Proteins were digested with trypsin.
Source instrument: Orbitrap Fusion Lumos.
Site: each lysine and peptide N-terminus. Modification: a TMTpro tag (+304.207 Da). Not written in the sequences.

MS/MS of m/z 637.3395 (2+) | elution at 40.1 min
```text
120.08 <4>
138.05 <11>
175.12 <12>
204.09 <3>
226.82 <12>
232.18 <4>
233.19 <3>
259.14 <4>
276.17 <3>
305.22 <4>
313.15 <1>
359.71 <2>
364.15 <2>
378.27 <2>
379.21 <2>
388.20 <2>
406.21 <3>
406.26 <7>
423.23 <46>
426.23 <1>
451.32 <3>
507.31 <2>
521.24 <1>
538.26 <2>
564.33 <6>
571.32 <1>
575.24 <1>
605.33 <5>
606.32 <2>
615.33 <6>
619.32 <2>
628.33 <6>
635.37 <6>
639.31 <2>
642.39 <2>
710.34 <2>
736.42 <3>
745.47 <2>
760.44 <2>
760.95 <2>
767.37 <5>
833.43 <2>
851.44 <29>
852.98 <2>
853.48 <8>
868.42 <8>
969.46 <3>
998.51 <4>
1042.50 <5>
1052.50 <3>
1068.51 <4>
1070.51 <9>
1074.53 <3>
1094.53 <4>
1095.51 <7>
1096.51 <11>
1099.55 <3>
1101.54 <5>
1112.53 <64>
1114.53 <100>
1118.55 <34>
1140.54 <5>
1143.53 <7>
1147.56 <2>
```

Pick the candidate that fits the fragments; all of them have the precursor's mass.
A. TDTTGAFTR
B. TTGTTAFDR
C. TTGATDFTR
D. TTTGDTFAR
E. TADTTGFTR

(C)
b and y ions with a match: 8 for A, 8 for B, 16 for C, 6 for D and 8 for E.

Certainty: 0.99
Fragment annotation:
175.12	y1
276.17	y2
423.23	y3
538.26	y4
639.31	y5
710.34	y6
767.37	y7
868.42	y8
406.26	b1
507.31	b2
564.33	b3
635.37	b4
736.42	b5
851.44	b6
998.51	b7
1099.55	b8
259.14	y2-NH3
406.21	y3-NH3
521.24	y4-NH3
833.43	b6-H2O
378.27	a1
628.33	precursor-H2O++
364.15	int(TDF)
120.08	F immonium
305.22	whole tag